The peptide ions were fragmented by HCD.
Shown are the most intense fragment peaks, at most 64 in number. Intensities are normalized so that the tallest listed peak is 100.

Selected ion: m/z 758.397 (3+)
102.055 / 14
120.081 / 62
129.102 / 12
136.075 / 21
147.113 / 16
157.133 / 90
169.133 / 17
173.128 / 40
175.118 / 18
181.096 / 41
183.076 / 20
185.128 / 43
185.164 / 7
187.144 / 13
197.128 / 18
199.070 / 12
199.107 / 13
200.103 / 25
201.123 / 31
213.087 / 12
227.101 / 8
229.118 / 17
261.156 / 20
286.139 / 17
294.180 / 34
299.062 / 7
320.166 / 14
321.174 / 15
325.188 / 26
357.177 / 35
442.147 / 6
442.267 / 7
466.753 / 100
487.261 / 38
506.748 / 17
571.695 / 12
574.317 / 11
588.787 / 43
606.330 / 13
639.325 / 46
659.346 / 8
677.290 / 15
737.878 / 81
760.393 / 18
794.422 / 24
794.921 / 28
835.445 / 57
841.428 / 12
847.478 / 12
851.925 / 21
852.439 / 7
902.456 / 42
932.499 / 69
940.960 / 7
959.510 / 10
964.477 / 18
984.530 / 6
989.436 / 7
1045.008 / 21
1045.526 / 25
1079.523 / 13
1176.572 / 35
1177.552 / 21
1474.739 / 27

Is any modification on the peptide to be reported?
No, none.

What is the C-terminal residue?
Lysine, written K.

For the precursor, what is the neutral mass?
Multiplying (m/z − 1.00728) by 3 gives a neutral mass of 2272.169 Da.

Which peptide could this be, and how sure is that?
ALGDLTDLPTYEHIQTALSSK
How sure: high, 90%

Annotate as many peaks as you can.
147.113 (y1), 321.174 (y3), 847.478 (y8), 984.530 (y9), 1474.739 (y13), 737.878 (y13++), 794.422 (y14++), 851.925 (y15++), 902.456 (y16++), 1045.008 (y19++), 185.128 (b2), 357.177 (b4), 129.102 (y1-H2O), 157.133 (a2), 286.139 (int LGD), 102.055 (imm E), 136.075 (imm Y), 794.921 (y14++ isotope)

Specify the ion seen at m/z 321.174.
m/z 321.174, ion y3, the last 3 residues (SSK), charge 1+.

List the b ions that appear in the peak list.
b2 and b4.